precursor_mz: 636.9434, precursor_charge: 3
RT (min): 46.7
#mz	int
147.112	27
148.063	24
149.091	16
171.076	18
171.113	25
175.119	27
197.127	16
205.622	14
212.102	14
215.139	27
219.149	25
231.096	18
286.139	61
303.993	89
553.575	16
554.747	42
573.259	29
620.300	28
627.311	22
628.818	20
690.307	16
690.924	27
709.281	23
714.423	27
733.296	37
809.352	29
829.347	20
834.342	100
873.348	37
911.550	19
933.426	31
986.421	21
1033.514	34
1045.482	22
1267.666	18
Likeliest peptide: ETSEGLTEEVTC[+57.0215]DEGPR
Certainty: probable, 90%
Other candidates: none
Modified residues: carbamidomethylation on C12
Formula: C75H121N21O35S
Intensity explained: 26%
From protein: Ankyrin 2 (ANK2, A0AAA9T728)
Protein's organism: Bos taurus
Precursor neutral mass: 1907.808 Da
Stretches of unproven order: E1-T2, S3-E9, D13-P16
Assigned peaks:
175.119,y1
573.259,y5
733.296,y6
834.342,y7
933.426,y8
231.096,b2
829.347,b8-18

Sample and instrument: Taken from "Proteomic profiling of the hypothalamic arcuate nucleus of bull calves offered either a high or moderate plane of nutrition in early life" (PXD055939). Taxonomy: Bos taurus. The study asks how a high versus moderate plane of nutrition from 2 to 12 weeks of age affects the proteome of the hypothalamic arcuate nucleus in dairy bull calves, in the context of earlier reproductive development. Arcuate nucleus tissue was collected at 12 weeks of age from calves in both diet groups and analysed by label-free proteomics, alongside miRNA and mRNA sequencing. Recorded for this sample: material: hypothalamic arcuate nucleus. Proteins were cut into peptides with trypsin. Setup: Q Exactive HF, HCD.